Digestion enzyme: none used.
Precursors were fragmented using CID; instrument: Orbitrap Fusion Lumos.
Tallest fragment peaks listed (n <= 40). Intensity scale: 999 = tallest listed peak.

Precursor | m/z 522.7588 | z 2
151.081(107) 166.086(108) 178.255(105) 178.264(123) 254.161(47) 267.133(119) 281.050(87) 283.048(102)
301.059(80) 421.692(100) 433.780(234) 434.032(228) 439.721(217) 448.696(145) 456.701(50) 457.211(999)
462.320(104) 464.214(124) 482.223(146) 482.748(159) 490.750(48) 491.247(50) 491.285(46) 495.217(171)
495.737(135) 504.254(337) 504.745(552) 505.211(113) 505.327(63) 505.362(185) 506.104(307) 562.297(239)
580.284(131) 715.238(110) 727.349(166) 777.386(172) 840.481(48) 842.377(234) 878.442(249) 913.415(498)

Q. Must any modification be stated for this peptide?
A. No, none.

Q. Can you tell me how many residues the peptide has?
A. 9 residues in total.

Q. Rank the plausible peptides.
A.
  RPDPNFDAL - confident, 99%

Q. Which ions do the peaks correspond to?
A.
- 254.161: b(2)
- 421.692: b(7)^2+
- 448.696: b(8)-17^2+
- 457.211: b(8)^2+
- 580.284: b(5)
- 727.349: b(6)
- 842.377: b(7)
- 913.415: b(8)

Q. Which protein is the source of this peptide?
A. E3 ubiquitin-protein ligase RING1 (RING1, Q06587), residues 98 to 106; number of other genes with the same peptide: 1.